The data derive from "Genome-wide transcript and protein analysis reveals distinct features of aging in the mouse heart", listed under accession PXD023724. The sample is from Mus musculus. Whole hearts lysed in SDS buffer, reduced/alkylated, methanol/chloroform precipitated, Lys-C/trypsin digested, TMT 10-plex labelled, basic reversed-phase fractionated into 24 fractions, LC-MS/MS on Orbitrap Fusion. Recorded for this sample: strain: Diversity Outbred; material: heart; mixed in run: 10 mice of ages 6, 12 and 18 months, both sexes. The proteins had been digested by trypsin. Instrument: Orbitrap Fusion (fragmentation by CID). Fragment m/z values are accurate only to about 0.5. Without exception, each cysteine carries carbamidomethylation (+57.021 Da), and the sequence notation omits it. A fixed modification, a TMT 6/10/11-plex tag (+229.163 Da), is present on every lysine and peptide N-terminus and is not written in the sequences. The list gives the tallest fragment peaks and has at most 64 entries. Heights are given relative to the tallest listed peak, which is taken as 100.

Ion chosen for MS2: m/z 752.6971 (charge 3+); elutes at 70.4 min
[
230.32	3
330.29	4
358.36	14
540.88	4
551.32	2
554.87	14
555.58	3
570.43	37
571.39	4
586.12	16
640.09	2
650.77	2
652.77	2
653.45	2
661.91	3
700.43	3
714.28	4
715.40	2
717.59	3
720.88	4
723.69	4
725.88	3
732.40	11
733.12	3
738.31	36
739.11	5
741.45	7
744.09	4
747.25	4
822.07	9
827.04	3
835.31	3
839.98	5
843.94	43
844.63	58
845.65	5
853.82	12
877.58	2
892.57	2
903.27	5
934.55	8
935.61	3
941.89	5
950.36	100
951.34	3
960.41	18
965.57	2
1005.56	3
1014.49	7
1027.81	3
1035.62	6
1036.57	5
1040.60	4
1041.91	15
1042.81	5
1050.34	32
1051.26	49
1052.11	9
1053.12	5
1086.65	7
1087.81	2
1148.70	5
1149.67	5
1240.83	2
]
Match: QPDTTGGAEITGYYVNYR and a sodium ion in place of a proton (+21.982 Da), position not fixed by the fragments (90%)
Source protein: Myomesin-1 (Myom1, Q62234); Residues: 938-955; Measured neutral mass: 2255.069 Da
Explained peaks: 330.29: a1; 358.36: b1; 551.32: y4; 554.87: b9++; 570.43: b3; 571.39: b3 M+1; 661.91: b11++; 843.94: y15++; 853.82: b14++; 877.58: y6; 934.55: y7; 935.61: y7 M+1; 950.36: y17++; 960.41: b16++; 1035.62: y8; 1041.91: b17++; 1148.70: y9